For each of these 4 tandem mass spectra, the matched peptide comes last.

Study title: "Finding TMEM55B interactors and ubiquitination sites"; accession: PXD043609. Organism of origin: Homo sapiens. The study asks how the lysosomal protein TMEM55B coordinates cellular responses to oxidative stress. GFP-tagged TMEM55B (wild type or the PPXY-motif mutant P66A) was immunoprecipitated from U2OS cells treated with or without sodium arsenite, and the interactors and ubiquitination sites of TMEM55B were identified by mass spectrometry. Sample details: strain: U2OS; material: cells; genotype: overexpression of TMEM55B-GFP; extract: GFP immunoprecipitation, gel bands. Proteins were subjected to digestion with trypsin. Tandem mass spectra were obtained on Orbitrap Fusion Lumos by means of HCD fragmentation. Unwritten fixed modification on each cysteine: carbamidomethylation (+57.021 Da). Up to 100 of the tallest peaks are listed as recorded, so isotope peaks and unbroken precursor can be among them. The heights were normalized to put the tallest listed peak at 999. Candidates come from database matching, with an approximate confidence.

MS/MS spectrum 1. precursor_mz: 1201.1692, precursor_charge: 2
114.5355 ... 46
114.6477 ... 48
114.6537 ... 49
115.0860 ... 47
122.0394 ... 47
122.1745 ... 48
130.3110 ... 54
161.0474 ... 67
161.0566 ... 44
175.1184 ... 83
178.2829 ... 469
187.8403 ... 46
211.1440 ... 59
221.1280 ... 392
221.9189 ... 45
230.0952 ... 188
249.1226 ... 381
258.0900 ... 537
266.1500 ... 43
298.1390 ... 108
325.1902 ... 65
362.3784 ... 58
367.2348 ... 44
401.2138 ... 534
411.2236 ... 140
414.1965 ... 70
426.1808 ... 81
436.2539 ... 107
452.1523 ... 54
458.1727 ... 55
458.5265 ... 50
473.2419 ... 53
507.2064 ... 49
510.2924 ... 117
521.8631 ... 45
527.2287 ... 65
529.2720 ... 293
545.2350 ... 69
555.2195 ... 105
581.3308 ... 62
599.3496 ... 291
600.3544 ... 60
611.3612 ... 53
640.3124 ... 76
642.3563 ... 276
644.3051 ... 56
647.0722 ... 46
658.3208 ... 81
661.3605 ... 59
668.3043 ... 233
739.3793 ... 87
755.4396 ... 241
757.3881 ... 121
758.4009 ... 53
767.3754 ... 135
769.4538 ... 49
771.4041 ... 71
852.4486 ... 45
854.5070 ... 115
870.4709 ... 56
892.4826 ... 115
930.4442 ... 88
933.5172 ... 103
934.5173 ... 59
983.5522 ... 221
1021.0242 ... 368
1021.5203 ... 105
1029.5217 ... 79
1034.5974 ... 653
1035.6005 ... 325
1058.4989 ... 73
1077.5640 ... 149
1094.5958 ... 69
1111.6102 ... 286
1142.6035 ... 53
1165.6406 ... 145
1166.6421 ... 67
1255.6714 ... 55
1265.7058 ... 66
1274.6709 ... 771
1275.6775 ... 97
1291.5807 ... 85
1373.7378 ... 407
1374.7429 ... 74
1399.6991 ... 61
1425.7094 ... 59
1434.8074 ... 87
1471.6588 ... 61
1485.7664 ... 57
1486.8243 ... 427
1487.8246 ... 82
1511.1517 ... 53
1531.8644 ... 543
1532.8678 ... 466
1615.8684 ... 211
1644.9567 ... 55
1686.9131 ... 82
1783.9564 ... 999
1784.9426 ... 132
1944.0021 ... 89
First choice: LVGGADLMLPGLVMPPAGLPQVQK (highly likely)
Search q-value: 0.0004
Peak identities:
* 599.3496 = y(5)
* 600.3544 = y(5) M+1
* 739.3793 = b(8)-H2O
* 757.3881 = b(8)
* 769.4538 = y(7)
* 870.4709 = b(9)
* 1034.5974 = y(10)
* 1035.6005 = y(10) M+1
* 1165.6406 = y(11)
* 1166.6421 = y(11) M+1
* 1434.8074 = y(14)
* 1531.8644 = y(15)
* 1532.8678 = y(15) M+1
* 1644.9567 = y(16)

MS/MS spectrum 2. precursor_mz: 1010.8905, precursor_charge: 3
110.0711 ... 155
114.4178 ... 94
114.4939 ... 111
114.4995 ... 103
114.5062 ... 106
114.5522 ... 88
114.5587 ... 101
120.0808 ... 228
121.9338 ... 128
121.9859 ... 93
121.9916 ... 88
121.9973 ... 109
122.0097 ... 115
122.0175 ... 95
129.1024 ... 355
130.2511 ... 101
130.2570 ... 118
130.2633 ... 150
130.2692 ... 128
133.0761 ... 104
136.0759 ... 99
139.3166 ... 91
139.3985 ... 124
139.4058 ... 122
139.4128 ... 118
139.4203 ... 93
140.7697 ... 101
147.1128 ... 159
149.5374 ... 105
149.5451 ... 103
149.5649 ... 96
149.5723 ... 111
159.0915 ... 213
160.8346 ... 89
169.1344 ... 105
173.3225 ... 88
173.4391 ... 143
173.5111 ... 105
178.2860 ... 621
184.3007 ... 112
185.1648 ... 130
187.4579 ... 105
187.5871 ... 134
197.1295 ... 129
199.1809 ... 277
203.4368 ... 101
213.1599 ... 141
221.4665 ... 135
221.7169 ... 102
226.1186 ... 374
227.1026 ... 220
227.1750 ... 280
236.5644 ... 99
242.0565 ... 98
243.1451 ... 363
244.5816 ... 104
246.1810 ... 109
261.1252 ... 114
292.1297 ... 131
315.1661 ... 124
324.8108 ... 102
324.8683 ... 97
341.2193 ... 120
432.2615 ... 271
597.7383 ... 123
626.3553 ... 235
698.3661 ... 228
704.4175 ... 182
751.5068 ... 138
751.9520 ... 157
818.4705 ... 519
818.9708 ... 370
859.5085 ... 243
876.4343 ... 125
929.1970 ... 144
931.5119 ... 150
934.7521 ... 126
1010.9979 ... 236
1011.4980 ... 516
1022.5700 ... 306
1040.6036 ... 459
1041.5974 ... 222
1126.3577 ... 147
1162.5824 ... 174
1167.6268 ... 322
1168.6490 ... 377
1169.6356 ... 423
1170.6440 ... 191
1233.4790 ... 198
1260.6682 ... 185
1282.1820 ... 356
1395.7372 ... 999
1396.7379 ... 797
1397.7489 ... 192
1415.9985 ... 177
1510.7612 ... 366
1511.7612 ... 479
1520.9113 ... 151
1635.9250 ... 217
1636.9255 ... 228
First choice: ILNKPVGLKDLESIDPEFYNSLIWVK (highly likely)
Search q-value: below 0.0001
Peak identities:
* 120.0808 = Imm-F
* 129.1024 = y(1)-H2O
* 136.0759 = Imm-Y
* 147.1128 = y(1)
* 159.0915 = Imm-W
* 199.1809 = a(2)
* 227.1750 = b(2)
* 246.1810 = y(2)
* 315.1661 = internal NSL
* 341.2193 = b(3)
* 432.2615 = y(3)
* 698.3661 = y(11)++
* 704.4175 = b(13)++
* 751.9520 = b(14)-H2O++
* 818.4705 = b(15)++
* 818.9708 = b(15)++ M+1
* 859.5085 = y(7)
* 931.5119 = b(17)++
* 1022.5700 = y(8)
* 1169.6356 = y(9)
* 1170.6440 = y(9) M+1
* 1395.7372 = y(11)
* 1396.7379 = y(11) M+1
* 1397.7489 = y(11) M+2
* 1510.7612 = y(12)
* 1511.7612 = y(12) M+1
* 1520.9113 = b(14)
* 1635.9250 = b(15)
* 1636.9255 = b(15) M+1

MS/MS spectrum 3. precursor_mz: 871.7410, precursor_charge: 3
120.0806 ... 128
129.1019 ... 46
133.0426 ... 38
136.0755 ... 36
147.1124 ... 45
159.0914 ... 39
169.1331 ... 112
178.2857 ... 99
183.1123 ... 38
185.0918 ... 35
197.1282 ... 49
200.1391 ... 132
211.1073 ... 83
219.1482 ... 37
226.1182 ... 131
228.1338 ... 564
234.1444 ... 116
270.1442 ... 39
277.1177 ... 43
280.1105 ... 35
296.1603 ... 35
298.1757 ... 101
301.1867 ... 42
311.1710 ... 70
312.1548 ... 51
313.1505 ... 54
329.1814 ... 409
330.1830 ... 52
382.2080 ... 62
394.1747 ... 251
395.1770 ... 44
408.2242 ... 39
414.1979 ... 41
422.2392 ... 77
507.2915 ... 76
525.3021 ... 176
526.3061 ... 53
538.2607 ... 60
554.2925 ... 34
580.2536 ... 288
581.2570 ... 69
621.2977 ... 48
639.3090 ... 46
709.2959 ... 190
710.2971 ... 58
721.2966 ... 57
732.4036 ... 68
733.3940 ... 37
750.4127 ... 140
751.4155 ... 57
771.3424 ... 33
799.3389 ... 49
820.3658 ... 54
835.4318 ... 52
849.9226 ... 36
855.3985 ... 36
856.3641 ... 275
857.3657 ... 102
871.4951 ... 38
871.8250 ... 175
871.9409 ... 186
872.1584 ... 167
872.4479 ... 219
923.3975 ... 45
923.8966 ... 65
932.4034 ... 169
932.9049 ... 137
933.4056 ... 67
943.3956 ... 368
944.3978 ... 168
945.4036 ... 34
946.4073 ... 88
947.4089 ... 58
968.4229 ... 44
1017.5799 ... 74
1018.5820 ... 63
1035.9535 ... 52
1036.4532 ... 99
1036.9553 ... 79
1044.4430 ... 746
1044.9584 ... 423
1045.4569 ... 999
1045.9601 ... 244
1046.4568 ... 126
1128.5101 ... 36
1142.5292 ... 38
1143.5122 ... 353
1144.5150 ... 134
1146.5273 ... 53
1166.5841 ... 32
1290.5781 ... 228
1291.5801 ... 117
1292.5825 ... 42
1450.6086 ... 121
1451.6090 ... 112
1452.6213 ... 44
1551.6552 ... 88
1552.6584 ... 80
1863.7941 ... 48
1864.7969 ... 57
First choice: NLTPVPGAPSQTCFVTSFEWCSK (almost certain)
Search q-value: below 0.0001
Peak identities:
* 120.0806 = Imm-F
* 129.1019 = y(1)-H2O
* 133.0426 = Imm-C(cam)
* 147.1124 = y(1)
* 159.0914 = Imm-W
* 169.1331 = internal PV-CO
* 185.0918 = internal PS
* 197.1282 = internal PV
* 200.1391 = a(2)
* 211.1073 = b(2)-NH3
* 226.1182 = internal PGA
* 228.1338 = b(2)
* 234.1444 = y(2)
* 277.1177 = internal FE
* 298.1757 = internal TPV
* 301.1867 = a(3)
* 311.1710 = b(3)-H2O
* 312.1548 = b(3)-NH3
* 313.1505 = internal PSQ
* 329.1814 = b(3)
* 330.1830 = b(3) M+1
* 394.1747 = y(3)
* 395.1770 = y(3) M+1
* 408.2242 = b(4)-H2O
* 414.1979 = internal PSQT
* 422.2392 = internal PVPGA
* 507.2915 = b(5)-H2O
* 525.3021 = b(5)
* 526.3061 = b(5) M+1
* 538.2607 = internal PGAPSQ
* 580.2536 = y(4)
* 581.2570 = y(4) M+1
* 709.2959 = y(5)
* 710.2971 = y(5) M+1
* 721.2966 = internal PSQTCF
* 732.4036 = b(8)-H2O
* 750.4127 = b(8)
* 751.4155 = b(8) M+1
* 856.3641 = y(6)
* 857.3657 = y(6) M+1
* 923.3975 = y(15)-H2O++
* 923.8966 = y(15)-NH3++
* 932.4034 = y(15)++
* 932.9049 = y(15)++ M+1
* 933.4056 = y(15)++ M+2
* 943.3956 = y(7)
* 944.3978 = y(7) M+1
* 945.4036 = y(7) M+2
* 1035.9535 = y(18)-H2O++
* 1036.4532 = y(18)-NH3++
* 1036.9553 = y(18)-NH3++ M+1
* 1044.4430 = y(8)
* 1044.9584 = y(18)++
* 1045.4569 = y(18)++ M+1
* 1045.9601 = y(18)++ M+2
* 1046.4568 = y(18)++ M+3
* 1143.5122 = y(9)
* 1144.5150 = y(9) M+1
* 1290.5781 = y(10)
* 1291.5801 = y(10) M+1
* 1292.5825 = y(10) M+2
* 1450.6086 = y(11)
* 1451.6090 = y(11) M+1
* 1452.6213 = y(11) M+2
* 1551.6552 = y(12)
* 1552.6584 = y(12) M+1
* 1863.7941 = y(15)
* 1864.7969 = y(15) M+1

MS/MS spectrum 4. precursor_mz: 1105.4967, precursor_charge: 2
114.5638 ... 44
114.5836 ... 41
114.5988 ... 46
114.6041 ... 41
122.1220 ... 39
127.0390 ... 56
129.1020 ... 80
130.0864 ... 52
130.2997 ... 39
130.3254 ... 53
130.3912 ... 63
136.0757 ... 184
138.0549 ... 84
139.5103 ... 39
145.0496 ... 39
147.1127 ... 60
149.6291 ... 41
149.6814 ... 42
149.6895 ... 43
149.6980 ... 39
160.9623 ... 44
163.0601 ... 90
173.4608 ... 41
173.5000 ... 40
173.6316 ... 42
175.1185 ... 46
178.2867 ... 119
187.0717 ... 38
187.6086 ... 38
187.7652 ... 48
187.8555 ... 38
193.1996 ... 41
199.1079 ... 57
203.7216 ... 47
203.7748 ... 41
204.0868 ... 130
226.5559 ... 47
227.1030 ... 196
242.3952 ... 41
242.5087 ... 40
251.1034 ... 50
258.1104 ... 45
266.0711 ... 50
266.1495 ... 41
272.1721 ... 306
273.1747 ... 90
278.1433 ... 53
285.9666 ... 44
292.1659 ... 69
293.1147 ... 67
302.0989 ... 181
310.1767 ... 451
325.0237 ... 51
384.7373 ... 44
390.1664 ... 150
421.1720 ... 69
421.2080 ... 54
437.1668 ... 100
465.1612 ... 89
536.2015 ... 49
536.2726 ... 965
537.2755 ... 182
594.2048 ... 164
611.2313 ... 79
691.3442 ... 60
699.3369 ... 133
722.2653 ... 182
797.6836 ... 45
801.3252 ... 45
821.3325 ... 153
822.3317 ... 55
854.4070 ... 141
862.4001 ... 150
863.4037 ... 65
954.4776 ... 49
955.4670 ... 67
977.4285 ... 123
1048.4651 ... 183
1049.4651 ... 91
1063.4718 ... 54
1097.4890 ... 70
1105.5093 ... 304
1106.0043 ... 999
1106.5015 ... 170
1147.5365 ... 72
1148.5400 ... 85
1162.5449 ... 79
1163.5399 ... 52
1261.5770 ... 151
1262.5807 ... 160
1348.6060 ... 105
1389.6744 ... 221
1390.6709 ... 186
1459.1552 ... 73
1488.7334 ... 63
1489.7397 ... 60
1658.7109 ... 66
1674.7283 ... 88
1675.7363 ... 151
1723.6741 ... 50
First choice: ADDYEQVKNVADYYPEYK (almost certain)
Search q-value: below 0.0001
Peak identities:
* 129.1020 = y(1)-H2O
* 130.0864 = y(1)-NH3
* 136.0757 = Imm-Y
* 147.1127 = y(1)
* 187.0717 = b(2)
* 199.1079 = internal PE-CO
* 227.1030 = internal PE
* 258.1104 = internal EQ
* 292.1659 = y(2)-H2O
* 293.1147 = internal YE
* 302.0989 = b(3)
* 310.1767 = y(2)
* 390.1664 = internal YPE
* 421.1720 = internal YEQ
* 421.2080 = y(3)-H2O
* 437.1668 = a(4)
* 465.1612 = b(4)
* 536.2015 = internal DYEQ
* 536.2726 = y(4)
* 537.2755 = y(4) M+1
* 594.2048 = b(5)
* 699.3369 = y(5)
* 722.2653 = b(6)
* 821.3325 = b(7)
* 822.3317 = b(7) M+1
* 862.4001 = y(6)
* 863.4037 = y(6) M+1
* 977.4285 = y(7)
* 1048.4651 = y(8)
* 1049.4651 = y(8) M+1
* 1063.4718 = b(9)
* 1105.5093 = p++
* 1147.5365 = y(9)
* 1148.5400 = y(9) M+1
* 1162.5449 = b(10)
* 1163.5399 = b(10) M+1
* 1261.5770 = y(10)
* 1262.5807 = y(10) M+1
* 1348.6060 = b(12)
* 1389.6744 = y(11)
* 1390.6709 = y(11) M+1
* 1488.7334 = y(12)
* 1489.7397 = y(12) M+1
* 1674.7283 = b(14)
* 1675.7363 = b(14) M+1